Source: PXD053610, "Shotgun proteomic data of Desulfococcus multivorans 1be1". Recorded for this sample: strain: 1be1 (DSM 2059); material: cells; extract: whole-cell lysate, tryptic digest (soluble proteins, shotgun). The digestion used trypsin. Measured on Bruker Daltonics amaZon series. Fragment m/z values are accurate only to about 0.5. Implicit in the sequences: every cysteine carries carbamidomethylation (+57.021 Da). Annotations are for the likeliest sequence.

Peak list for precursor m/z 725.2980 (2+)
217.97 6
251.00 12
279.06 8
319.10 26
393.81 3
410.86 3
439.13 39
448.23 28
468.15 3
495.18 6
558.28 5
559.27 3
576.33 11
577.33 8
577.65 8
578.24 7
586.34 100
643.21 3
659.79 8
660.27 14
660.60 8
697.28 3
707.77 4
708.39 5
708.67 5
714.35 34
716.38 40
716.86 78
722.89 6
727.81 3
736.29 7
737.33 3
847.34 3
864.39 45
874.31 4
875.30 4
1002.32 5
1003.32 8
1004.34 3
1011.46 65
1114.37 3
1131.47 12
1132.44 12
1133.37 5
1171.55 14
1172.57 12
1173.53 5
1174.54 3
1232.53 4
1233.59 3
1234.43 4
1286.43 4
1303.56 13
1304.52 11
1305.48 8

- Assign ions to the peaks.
  * 319.10 = y3 +TAK
* 448.23 = y4 +E
* 576.33 = y5 +Q
* 736.29 = y6 +C
* 864.39 = y7 +Q
* 1011.46 = y8 +F
* 1171.55 = y9 +C
* 660.27 = y10 2+ +F
* 279.06 = b2 +MF
* 439.13 = b3 +C
* 714.35 = b5 +FQ
* 874.31 = b6 +C
* 1002.32 = b7 +Q
* 1131.47 = b8 +E
* 1232.53 = b9 +T
* 1303.56 = b10 +A
* 847.34 = y7-NH3
* 697.28 = b5-NH3
* 1114.37 = b8-NH3
* 1286.43 = b10-NH3
* 251.00 = a2
* 586.34 = y9 2+ or b4
* 716.38 = parent-H2O 2+
* 737.33 = y6 iso1
* 1172.57 = y9 iso1
* 1233.59 = b9 iso1
* 1304.52 = b10 iso1

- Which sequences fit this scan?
  MFCFQCQETAK
Probability correct: 0.95